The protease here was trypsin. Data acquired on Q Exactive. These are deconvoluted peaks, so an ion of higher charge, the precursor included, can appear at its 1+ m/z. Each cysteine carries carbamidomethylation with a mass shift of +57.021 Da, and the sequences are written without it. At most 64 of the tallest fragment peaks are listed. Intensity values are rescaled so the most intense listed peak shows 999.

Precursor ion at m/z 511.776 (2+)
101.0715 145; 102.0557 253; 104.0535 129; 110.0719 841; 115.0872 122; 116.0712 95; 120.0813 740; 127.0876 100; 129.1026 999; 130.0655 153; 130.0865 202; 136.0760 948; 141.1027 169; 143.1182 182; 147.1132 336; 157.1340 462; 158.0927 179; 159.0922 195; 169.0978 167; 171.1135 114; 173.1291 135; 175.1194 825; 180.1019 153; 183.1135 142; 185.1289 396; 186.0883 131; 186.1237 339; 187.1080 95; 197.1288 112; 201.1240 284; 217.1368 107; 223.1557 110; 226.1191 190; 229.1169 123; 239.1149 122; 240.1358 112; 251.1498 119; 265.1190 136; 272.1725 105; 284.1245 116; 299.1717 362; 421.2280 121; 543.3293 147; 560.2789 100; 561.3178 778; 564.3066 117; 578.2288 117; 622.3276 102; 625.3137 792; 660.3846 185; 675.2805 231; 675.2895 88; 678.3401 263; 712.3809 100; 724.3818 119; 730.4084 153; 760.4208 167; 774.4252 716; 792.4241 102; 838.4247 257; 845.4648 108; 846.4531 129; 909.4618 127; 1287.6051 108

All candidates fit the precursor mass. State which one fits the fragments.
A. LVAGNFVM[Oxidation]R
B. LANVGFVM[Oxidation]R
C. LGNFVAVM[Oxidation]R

Option B.

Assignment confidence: confident
Fragment annotation: 175.1194 = y1 | 625.3137 = y5 | 561.3178 = y5-CH4SO | 120.0813 = F immonium | 774.4252 = y7-CH4SO | 157.1340 = a2 | 185.1289 = b2 | 299.1717 = b3 | 838.4247 = y7 | 660.3846 = y6-CH4SO | 158.0927 = y1-NH3 | 104.0535 = M immonium | 909.4618 = y8 | 421.2280 = y3 | 724.3818 = y6 | 845.4648 = y8-CH4SO